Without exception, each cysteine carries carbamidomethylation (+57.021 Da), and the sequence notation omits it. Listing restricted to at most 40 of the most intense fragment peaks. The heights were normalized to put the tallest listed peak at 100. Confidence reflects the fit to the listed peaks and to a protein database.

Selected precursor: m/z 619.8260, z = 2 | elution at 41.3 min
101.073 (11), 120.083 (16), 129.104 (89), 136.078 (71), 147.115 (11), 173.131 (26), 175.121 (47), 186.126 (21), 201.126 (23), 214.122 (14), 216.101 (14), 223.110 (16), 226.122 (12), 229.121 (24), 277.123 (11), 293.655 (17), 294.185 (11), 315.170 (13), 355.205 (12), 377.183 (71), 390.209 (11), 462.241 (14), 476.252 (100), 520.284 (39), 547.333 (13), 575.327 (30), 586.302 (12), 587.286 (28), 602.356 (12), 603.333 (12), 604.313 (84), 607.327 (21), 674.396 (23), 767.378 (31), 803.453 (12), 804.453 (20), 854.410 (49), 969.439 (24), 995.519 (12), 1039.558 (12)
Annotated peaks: no assignments
Candidates, best first: no peptide assigned
Observed mass: 1237.637 Da

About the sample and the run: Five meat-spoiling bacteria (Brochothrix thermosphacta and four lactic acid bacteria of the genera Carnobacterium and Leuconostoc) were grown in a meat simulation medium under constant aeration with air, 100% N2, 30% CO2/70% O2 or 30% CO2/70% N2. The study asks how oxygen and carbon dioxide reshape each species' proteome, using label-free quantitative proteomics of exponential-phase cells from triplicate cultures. Proteolysis was carried out with trypsin. Acquired on Q Exactive HF-X with HCD.